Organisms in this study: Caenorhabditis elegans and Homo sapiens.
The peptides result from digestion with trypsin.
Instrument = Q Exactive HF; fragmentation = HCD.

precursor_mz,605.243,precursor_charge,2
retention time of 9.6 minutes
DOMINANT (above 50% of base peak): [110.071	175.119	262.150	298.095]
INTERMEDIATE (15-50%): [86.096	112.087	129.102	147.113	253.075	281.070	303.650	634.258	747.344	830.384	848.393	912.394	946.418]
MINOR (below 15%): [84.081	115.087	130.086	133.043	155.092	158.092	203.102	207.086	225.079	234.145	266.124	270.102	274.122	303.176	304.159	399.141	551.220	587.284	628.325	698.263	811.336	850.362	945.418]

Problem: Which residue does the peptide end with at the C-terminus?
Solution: Arginine [R].

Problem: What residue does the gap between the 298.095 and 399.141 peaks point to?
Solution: The step is 101.046; threonine (T) has residue mass 101.048 and matches it.

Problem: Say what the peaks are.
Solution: 175.119 [y1 +R], 551.220 [y4 +N(deam)C(cam)T], 698.263 [y5 +M(ox)], 811.336 [y6 +I], 912.394 [y7 +T], 298.095 [b2 +C(cam)H], 399.141 [b3 +T], 158.092 [y1-NH3], 634.258 [y5-CH4SO], 747.344 [y6-CH4SO], 848.393 [y7-CH4SO], 133.043 [a1], 270.102 [a2], 86.096 [imm. L/I], 110.071 [imm. H], 112.087 [imm. R-NH3]

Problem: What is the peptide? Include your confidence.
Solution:
- C(cam)HTIM(ox)N(deam)C(cam)TR, probability 95%